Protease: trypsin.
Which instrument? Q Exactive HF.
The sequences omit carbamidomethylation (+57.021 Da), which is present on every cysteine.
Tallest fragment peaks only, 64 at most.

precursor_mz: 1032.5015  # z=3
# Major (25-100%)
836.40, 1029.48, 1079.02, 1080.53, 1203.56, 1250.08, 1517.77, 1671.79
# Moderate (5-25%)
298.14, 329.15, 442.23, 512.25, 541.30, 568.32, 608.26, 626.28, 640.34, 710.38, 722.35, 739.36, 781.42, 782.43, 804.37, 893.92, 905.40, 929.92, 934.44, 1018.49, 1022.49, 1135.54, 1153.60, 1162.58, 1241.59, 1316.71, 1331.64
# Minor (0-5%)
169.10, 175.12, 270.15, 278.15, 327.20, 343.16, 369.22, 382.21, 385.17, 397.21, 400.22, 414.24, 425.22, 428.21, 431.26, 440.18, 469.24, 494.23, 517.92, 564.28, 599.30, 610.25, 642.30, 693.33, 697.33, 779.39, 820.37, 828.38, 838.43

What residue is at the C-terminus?
Lysine (K)

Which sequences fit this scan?
LSPAEVNDLVAEADPENKGQITYESFMK 99%

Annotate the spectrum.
{"y2": 278.15, "y3": 425.22, "y4": 512.25, "y6": 804.37, "y7": 905.40, "y8": 1018.49, "y10": 1203.56, "y11": 1331.64, "y14": 1671.79, "y14++": 836.40, "y15++": 893.92, "y18++": 1029.48, "y19++": 1079.02, "y20++": 1135.54, "y22++": 1250.08, "b4": 369.22, "y4-H2O": 494.23, "y22-NH3++": 1241.59, "int(PA)": 169.10, "int(PAE)": 298.14, "int(VND)": 329.15, "int(EVN)": 343.16, "int(SPAE)": 385.17, "int(PAEV)": 397.21, "int(GQIT)": 400.22, "int(VNDL)": 442.23, "int(PENK)": 469.24, "int(PAEVND)": 626.28}

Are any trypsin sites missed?
Number missed: 1, directly after K18.

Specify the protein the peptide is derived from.
EF-hand domain-containing protein (PPAR00522_LOCUS8307, A0A7S0YEH7, Polytomella parva), residues 112 to 139.

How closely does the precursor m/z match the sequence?
Theoretical m/z 1032.5008; mass error +0.7 ppm.